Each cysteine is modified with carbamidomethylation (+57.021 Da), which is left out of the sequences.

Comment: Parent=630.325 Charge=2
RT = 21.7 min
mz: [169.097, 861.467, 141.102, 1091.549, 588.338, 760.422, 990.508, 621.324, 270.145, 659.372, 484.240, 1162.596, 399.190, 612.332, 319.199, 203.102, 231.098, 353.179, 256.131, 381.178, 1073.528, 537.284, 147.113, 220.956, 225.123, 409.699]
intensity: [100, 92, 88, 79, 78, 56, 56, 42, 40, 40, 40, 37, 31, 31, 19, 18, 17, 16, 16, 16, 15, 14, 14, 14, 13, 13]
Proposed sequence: PATETTAPATTAK - secure
Source protein: Ubiquitin carboxyl-terminal hydrolase (RvY_12921-1, A0A1D1VRI4)
Organism: Ramazzottius varieornatus
Stretches of unproven order: P8-T10, T11-A12
Interpreted peaks: {"147.113": "y1", "319.199": "y3", "588.338": "y6", "659.372": "y7", "760.422": "y8", "861.467": "y9", "990.508": "y10", "1091.549": "y11", "1162.596": "y12", "169.097": "b2", "270.145": "b3", "399.190": "b4", "537.284": "y11-H2O++", "381.178": "b4-H2O", "141.102": "a2", "621.324": "precursor-H2O++", "203.102": "int(TT)", "231.098": "int(TE)"}

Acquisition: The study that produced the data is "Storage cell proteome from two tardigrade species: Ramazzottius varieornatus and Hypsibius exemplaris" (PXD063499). Species listed for the study: Ramazzottius varieornatus and Hypsibius exemplaris. Recorded for this sample: material: storage cells; treatment: starved 48 h. Peptides were produced with trypsin as the protease. For these measurements the instrument was Orbitrap Exploris 480 and fragmentation was done by HCD.